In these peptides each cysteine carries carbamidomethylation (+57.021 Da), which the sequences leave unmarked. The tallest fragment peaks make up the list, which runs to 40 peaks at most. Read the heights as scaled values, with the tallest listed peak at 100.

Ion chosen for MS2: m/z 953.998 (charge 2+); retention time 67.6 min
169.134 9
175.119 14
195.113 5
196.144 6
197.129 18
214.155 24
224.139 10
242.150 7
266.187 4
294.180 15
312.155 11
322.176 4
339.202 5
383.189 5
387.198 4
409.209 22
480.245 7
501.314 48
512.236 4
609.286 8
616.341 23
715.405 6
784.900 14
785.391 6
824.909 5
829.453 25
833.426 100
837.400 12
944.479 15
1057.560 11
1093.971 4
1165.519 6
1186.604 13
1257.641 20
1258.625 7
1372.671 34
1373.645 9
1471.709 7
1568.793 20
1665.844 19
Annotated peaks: int(PV-CO) = 169.134, y1 = 175.119, int(PP) = 195.113, int(PV) = 197.129, a2 = 214.155, b2-H2O = 224.139, b2 = 242.150, int(PPV) = 294.180, int(PVD) = 312.155, b3-NH3 = 322.176, b3 = 339.202, int(PVDA) = 383.189, int(PPVD) = 409.209, int(PPVDA) = 480.245, y4 = 501.314, int(PVDAE) = 512.236, int(PPVDAE) = 609.286, y5 = 616.341, y6 = 715.405, y14++ = 784.900, y15-NH3++ = 824.909, y7 = 829.453, y15++ = 833.426, y8 = 944.479, y9 = 1057.560, y10 = 1186.604, y11 = 1257.641, y12 = 1372.671, y14 = 1568.793, y15 = 1665.844
Proposed peptides:
1. QLPPVDAELDNVN[Deamidated]NVLR, 0.95
PTMs: deamidation on N13 | Chemical formula: C82H135N23O29 | Monoisotopic mass: 1905.9796 Da | Share of listed intensity explained: 89% | Cleavages seen: 12 of 16 | Species: Homo sapiens | Measured neutral mass: 1905.981 Da | Order not fixed by the main ion series: Q1-L2, P4-V5, N14-L16

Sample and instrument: This sample is of Homo sapiens origin. Conditions of this sample: clinical group: histologically normal; time: adult; material: retina; extract: basic reversed-phase peptide fractionation; method: basic reversed-phase fractionation, LTQ Orbitrap Elite; fraction: 03. Proteolytic enzyme: trypsin. The spectra were recorded with HCD fragmentation.